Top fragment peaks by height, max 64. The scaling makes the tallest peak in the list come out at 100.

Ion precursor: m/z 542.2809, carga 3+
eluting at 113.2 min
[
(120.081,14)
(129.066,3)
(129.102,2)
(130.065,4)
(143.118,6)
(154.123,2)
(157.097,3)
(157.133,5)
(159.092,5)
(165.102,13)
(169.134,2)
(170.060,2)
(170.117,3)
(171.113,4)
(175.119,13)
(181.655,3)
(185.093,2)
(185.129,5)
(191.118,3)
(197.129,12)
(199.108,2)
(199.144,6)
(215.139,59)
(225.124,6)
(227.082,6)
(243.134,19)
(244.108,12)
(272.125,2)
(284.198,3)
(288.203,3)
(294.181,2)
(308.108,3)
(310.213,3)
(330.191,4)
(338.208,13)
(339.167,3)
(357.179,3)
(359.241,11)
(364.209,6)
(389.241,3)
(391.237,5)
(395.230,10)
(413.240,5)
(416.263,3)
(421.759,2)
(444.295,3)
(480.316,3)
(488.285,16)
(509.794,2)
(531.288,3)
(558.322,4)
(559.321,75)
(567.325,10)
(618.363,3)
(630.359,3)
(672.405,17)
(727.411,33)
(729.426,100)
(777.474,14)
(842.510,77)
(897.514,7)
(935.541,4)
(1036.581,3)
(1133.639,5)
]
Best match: FC[Carbamidomethyl]PSPTGTPHVGLVR, probable
Modifications: carbamidomethylation on C2
Precursor error: +1.1 ppm
Explained intensity: 11%
Cleavages seen: 7 of 14
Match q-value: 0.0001
Organism: Mycobacterium tuberculosis
Observed mass: 1623.821 Da
Residues whose order the peaks leave open: F1-C2, P3-S4, G7-T8, P9-V11, G12-V14
Interpreted peaks:
777.474: y7
120.081: imm. F
175.119: y1
567.325: y11^2
1133.639: y11
558.322: y11-H2O^2
935.541: y9
389.241: y7^2
308.108: b2
1036.581: y10
444.295: y4
509.794: y10-H2O^2
Likely interfering peptide: EILGIAEAIR (2+, m/z 542.82): b2 243.134, y2 288.203, y3 359.241, b4 413.240, y4 488.285, y5 559.321, y6 672.405, y7 729.426, y8 842.510

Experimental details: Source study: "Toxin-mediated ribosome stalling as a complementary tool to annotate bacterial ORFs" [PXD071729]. The material is from Mycobacterium tuberculosis H37Rv. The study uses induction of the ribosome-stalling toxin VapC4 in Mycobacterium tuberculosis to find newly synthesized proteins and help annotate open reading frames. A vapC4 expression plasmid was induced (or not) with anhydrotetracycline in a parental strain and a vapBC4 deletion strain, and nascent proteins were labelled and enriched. Proteolytic enzyme: trypsin. Recorded on Orbitrap Eclipse.